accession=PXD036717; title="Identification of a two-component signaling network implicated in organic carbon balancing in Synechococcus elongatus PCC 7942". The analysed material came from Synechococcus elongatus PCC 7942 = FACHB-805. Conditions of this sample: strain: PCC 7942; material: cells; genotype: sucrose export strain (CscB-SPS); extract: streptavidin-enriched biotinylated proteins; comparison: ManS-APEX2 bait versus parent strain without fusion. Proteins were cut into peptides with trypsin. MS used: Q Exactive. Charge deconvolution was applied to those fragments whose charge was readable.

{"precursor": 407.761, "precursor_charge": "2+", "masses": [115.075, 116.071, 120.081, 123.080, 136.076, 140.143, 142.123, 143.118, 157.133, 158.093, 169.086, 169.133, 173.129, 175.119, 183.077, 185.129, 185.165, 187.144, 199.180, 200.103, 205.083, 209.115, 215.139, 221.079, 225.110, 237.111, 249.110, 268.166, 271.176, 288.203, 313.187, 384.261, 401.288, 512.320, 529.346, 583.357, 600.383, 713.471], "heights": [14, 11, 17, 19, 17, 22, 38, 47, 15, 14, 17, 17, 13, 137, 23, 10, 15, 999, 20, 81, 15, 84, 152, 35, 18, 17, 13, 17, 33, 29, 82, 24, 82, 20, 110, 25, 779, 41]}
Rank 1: TLAQLIR, 0.65; alternatively TLAQLLR, 0.35
Precursor neutral mass: 813.507 Da
Assigned peaks under the best match: 157.133 is int. LA-CO | 158.093 is y1-NH3 | 175.119 is y1 | 185.129 is int. LA | 187.144 is a2 | 200.103 is int. AQ | 215.139 is b2 | 268.166 is b3-H2O | 271.176 is y2-NH3 | 288.203 is y2 | 313.187 is int. LAQ | 384.261 is y3-NH3 | 401.288 is y3 | 512.320 is y4-NH3 | 529.346 is y4 | 583.357 is y5-NH3 | 600.383 is y5 | 713.471 is y6